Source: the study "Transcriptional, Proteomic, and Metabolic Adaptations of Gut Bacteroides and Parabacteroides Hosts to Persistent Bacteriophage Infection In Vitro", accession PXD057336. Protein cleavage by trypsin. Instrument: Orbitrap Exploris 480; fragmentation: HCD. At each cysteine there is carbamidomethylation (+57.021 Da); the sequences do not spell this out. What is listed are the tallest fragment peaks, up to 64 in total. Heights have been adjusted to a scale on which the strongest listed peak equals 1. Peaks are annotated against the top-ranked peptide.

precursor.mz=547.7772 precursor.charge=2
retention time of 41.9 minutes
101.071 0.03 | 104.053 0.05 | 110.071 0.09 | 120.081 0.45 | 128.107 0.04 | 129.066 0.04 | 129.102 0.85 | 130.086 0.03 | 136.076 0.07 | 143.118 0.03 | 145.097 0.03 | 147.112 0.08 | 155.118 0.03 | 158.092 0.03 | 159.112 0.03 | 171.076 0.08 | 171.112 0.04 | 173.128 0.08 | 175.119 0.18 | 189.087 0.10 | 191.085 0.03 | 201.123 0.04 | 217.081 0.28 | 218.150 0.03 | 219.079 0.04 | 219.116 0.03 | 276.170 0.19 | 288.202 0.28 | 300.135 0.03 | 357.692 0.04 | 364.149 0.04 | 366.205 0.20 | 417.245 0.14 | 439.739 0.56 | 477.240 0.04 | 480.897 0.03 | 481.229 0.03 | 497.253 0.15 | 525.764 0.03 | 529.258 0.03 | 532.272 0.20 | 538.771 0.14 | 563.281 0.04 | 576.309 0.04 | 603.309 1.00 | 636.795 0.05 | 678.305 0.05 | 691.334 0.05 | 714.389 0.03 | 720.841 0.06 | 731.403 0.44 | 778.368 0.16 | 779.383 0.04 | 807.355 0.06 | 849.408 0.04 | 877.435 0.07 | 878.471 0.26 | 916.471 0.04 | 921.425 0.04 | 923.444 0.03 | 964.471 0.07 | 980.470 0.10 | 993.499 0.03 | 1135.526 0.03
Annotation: y1+ +R 175.119, y2+ +I 288.202, y3+ +E 417.245, y4+ +D 532.272, y5+ +A 603.309, y6+ +K 731.403, y6++ 366.205, y7+ +F 878.471, y7++ 439.739, y8+ +D 993.499, y8++ 497.253, b2+ +TD 217.081, b3+ +F 364.149, b5+ +KA 563.281, b6+ +D 678.305, b7+ +E 807.355, y1-NH3+ 158.092, y6-NH3++ 357.692, a2+ 189.087, prec-H2O++ 538.771, FK internal 276.170, immonium F 120.081
Ranking:
* TDFKADEIR: near certain
Formula: C47H75N13O17
Theoretical neutral mass: 1093.5404 Da
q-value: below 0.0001
Precursor neutral mass: 1093.540 Da
Order taken from the database: none
Looks chimeric with: MSVSDVSSQR (2+, m/z 548.26): b2+ 219.079, y4+ 477.240, y5+ 576.309, y6+ 691.334, y7+ 778.368, y8+ 877.435, y9+ 964.471